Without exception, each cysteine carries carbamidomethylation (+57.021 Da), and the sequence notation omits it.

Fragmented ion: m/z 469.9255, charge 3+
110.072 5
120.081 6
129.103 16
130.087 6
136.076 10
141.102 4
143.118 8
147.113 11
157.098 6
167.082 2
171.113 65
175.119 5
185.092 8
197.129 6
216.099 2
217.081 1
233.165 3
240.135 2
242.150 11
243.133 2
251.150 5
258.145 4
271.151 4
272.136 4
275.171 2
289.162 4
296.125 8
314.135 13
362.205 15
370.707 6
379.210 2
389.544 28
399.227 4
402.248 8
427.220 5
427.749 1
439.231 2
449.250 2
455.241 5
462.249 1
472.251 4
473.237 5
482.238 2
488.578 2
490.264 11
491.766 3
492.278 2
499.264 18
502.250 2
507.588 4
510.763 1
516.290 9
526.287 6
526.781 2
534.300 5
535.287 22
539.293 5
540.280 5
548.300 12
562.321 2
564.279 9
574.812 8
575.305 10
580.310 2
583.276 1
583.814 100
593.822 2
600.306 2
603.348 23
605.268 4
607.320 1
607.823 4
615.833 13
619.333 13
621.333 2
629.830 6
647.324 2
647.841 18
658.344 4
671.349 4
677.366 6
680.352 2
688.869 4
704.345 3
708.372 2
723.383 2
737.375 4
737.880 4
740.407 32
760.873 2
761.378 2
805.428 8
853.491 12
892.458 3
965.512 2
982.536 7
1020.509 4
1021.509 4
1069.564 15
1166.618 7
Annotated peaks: y1 +K at 147.113, y2 +Q at 275.171, y3 +S at 362.205, y4 +Q at 490.264, y5 +L at 603.348, y6 +H at 740.407, y6^2 at 370.707, y7 +L at 853.491, y8 +E at 982.536, y8^2 at 491.766, y9 +S at 1069.564, y9^2 at 535.287, y10 +P at 1166.618, y10^2 at 583.814, y10^3 at 389.544, y11^2 +A at 619.333, y12^2 +G at 647.841, b2 +LG at 171.113, b3 +A at 242.150, b8 at 805.428, y1-H2O at 129.103, y1-NH3 at 130.087, y2-NH3 at 258.145, y4-H2O at 472.251, y4-NH3 at 473.237, y6-NH3 at 723.383, y8-NH3 at 965.512, y9-H2O^2 at 526.287, y10-H2O^2 at 574.812, y10-NH3^2 at 575.305, a2 at 143.118, int PS-CO at 157.098, int PS-H2O at 167.082, int PS at 185.092, int QS at 216.099, int SE at 217.081, int EL at 243.133, int LH at 251.150, int PSE-H2O at 296.125, int PSE at 314.135, int HLQ at 379.210, int PSEL at 427.220, int PSELH at 564.279, int PSELHL at 677.366, imm H at 110.072
Peptide candidates:
  LGAPSELHLQSQK, 99%
PTMs: none | Theoretical neutral mass: 1406.7518 Da | Precursor mass error: +2.1 ppm | Intensity explained: 71% | Protein: Interleukin-27 receptor subunit alpha (IL27RA, Q6UWB1) | Taxon: Homo sapiens | Measured neutral mass: 1406.755 Da

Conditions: The biological source of the sample is Homo sapiens. These are HCD spectra.